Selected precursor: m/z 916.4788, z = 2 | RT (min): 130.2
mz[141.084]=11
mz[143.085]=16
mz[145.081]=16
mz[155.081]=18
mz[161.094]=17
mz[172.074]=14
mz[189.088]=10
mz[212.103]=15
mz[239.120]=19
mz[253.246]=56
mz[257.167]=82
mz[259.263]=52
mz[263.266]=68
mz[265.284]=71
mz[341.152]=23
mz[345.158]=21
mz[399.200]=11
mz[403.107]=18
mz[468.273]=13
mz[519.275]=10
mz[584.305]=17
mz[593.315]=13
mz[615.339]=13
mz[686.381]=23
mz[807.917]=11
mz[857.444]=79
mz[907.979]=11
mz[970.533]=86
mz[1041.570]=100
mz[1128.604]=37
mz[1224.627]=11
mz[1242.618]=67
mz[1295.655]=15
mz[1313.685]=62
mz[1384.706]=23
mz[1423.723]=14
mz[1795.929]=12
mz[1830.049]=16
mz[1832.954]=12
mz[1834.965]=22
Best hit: (+304.21)-YFAGNLASGGAAGATSL (near certain)
PTMs: a TMTpro tag on the N-terminus; Formula: C75[13C]7H127N19[15N]2O26; Share of listed intensity explained: 42%; Bond coverage: 9 of 16; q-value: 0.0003
Peak labels:
ion	m/z
int TS	189.09
b(1)	468.27
y(6)	519.28
b(2)	615.34
b(3)	686.38
b(5)	857.44
prec-NH3++	907.98
b(6)	970.53
b(7)	1041.57
b(8)	1128.60
b(10)-H2O	1224.63
b(11)-H2O	1295.66
b(11)	1313.69
b(12)	1384.71
b(13)-H2O	1423.72

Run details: Organism: Cricetulus griseus. Recorded for this sample: run type: fraction series; strain: CHO-K1 GS; material: cells; extract: tryptic peptides, high pH reversed-phase fraction; fraction: fraction 3. The digesting enzyme was trypsin. The spectra were recorded on timsTOF Pro.